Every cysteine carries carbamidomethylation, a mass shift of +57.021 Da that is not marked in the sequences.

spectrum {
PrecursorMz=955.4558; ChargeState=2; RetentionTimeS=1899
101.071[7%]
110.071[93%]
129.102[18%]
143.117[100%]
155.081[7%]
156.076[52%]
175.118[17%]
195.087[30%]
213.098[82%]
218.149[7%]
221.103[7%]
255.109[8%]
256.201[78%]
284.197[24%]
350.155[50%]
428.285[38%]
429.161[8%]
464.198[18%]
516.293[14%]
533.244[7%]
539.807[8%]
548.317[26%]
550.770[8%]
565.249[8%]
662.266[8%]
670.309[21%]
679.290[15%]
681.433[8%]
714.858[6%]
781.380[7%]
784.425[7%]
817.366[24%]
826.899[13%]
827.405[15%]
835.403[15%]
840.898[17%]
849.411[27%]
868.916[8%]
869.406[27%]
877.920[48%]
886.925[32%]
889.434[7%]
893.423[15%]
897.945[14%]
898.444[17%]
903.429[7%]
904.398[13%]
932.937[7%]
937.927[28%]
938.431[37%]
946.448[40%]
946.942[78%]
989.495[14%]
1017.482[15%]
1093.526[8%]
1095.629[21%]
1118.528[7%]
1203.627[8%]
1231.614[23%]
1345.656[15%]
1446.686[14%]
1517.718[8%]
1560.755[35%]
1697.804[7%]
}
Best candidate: DRFNHFSLTLNTNHGH
Est. probability: 0.99
Chemical formula: C83H120N28O25
Intensity explained: 61%
Protein match: Glucose-6-phosphate isomerase (GPI, P06744)
Protein positions: 35-50
Taxon: Homo sapiens
Ion assignments:
110.071  immonium H
156.076  y1
195.087  y2-H2O
213.098  y2
255.109  b2-NH3
350.155  y3
464.198  y4
533.244  b4
550.770  b9-H2O++
565.249  y5
662.266  y6-NH3
670.309  b5
679.290  y6
714.858  b12-H2O++
817.366  b6
840.898  b14-NH3++
849.411  b14++
868.916  b15-H2O++
869.406  b15-NH3++
877.920  b15++
889.434  y15-NH3++
893.423  y8
897.945  y15++
898.444  y15++ 13C
904.398  b7
946.448  p-H2O++
946.942  p-NH3++
989.495  y9-NH3
1017.482  b8
1093.526  y10
1118.528  b9
1203.627  a10
1231.614  b10
1345.656  b11
1446.686  b12
1560.755  b13
1697.804  b14

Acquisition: Origin (species): Homo sapiens. The sample: run type: fraction series; strain: HCCLM3; material: cells; health: hepatocellular carcinoma; method: Q Exactive, data-dependent LC-MS/MS. Fragmentation by HCD.